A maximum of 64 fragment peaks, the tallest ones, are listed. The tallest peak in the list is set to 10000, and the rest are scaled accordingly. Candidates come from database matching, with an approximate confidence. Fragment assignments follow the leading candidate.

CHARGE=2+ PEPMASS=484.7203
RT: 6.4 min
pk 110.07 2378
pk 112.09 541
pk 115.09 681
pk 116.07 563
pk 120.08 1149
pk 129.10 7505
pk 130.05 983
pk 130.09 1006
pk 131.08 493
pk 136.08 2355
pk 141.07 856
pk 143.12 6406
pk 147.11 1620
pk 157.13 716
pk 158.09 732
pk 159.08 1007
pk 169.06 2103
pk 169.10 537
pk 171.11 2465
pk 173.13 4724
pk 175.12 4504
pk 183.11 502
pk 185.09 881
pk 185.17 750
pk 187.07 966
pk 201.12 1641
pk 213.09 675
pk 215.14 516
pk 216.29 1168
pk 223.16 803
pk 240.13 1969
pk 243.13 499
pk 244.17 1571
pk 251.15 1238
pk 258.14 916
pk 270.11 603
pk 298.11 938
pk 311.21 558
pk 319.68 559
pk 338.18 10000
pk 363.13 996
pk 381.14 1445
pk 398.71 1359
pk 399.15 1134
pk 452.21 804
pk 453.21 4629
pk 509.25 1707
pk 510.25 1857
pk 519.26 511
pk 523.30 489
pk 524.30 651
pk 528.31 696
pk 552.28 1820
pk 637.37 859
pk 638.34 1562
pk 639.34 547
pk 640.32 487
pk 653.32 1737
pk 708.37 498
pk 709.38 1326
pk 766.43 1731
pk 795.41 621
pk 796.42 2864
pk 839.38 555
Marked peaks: 338.18 [y2], 453.21 [y3], 175.12 [y1], 136.08 [immonium Y], 169.06 [b2-18], 552.28 [y4], 653.32 [y5], 399.15 [b4-18], 159.08 [a2], 187.07 [b2], 298.11 [b3-18], 158.09 [y1-17], 839.38 [y7], 112.09 [immonium R-17]
Possible identities:
  EGETVDYR	confident, 99%
Calculated monoisotopic mass: 967.4247 Da
Share of listed intensity explained: 33%
Bond coverage: 7 of 7
From protein: 4-hydroxy-3-methylbut-2-en-1-yl diphosphate synthase (ferredoxin), chloroplastic (LOC100838320, I1IBC3)
Position in protein: 401-408
Measured neutral mass: 967.426 Da
Order not shown by the fragments: none

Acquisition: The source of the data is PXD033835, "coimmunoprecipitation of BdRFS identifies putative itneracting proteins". The sample is from Brachypodium distachyon. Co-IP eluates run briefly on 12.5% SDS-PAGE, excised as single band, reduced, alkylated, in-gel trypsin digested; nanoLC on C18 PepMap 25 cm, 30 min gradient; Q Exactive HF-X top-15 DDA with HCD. The sample: material: leaf; health: healthy; extract: co-immunoprecipitation eluate, in-gel trypsin digest. Proteolysis: trypsin. The technique used to fragment the peptides was HCD.